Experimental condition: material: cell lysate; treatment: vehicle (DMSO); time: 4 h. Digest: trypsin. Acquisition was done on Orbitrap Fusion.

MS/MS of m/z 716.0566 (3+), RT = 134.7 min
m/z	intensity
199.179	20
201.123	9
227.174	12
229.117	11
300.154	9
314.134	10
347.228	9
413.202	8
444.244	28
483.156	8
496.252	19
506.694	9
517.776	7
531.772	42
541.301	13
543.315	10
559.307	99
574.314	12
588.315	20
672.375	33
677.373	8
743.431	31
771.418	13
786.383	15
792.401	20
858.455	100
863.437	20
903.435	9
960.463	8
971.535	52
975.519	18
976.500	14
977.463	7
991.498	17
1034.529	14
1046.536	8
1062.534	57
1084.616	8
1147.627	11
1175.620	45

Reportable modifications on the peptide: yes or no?
Yes; deamidation on N6.

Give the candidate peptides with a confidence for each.
1. LYRPFN[Deamidated]AQALIDAIPDTVK | 98%

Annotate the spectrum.
199.179  internal LI-CO
201.123  internal TV
227.174  internal LI
229.117  internal ID
300.154  internal IDA
314.134  internal PDT
347.228  y3
413.202  internal PDTV
444.244  y4-H2O
496.252  b8²⁺
531.772  b9²⁺
541.301  y5-H2O
559.307  y5
588.315  b10²⁺
677.373  b5
743.431  y7
792.401  b6
858.455  y8
863.437  b7
971.535  y9
991.498  b8
1062.534  b9
1084.616  y10
1147.627  a10
1175.620  b10

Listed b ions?
b5, b6, b7, b8, b9 and b10.

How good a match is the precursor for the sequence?
Against the calculated m/z of 716.0563, the error is +0.4 ppm.

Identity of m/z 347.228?
Ion y3 is the peak at m/z 347.228: the last 3 residues (TVK), charge 1+.

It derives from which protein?
Pyruvate:ferredoxin (Flavodoxin) oxidoreductase (nifJ, A0ABV1D9L2, Enterocloster hominis), residues 304 to 322.